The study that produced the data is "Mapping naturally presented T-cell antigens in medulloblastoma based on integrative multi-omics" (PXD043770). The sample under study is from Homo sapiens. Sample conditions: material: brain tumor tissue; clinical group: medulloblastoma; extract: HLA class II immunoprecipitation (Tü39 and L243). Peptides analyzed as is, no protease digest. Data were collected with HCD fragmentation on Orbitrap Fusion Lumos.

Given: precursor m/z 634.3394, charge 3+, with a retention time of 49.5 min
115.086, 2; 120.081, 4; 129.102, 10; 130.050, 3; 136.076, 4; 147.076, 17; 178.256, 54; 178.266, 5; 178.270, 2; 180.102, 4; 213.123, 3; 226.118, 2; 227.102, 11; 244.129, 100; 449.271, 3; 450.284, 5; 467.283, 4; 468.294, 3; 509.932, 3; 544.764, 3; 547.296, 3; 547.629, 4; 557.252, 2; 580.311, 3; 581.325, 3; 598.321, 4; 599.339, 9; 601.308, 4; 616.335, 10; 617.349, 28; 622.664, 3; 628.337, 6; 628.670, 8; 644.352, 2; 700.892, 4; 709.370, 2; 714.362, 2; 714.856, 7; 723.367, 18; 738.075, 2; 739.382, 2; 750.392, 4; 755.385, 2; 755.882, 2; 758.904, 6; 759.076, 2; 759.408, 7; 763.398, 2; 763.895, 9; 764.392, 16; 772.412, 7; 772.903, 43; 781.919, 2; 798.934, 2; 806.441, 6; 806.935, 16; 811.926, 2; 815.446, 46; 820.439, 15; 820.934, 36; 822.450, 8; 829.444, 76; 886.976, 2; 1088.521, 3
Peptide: QEHTYRVVRFEVIPQ (highly likely, 90%)
Chemical formula: C86H133N25O24; Calculated monoisotopic mass: 1899.9955 Da; Precursor mass error: +0.4 ppm; Taxon: Homo sapiens; Residues whose order the peaks leave open: H3-E11
Peak labels:
120.081: immonium F
130.050: y1-NH3
136.076: immonium Y
147.076: y1
226.118: y2-H2O
227.102: y2-NH3
244.129: y2
628.337: p-H2O^3
628.670: p-H2O^3 isotope
714.362: b11-H2O^2
714.856: b11-NH3^2
723.367: b11^2
763.895: b12-H2O^2
764.392: b12-NH3^2
772.903: b12^2
820.439: b13-H2O^2
820.934: b13-NH3^2
822.450: y13^2
829.444: b13^2
886.976: y14^2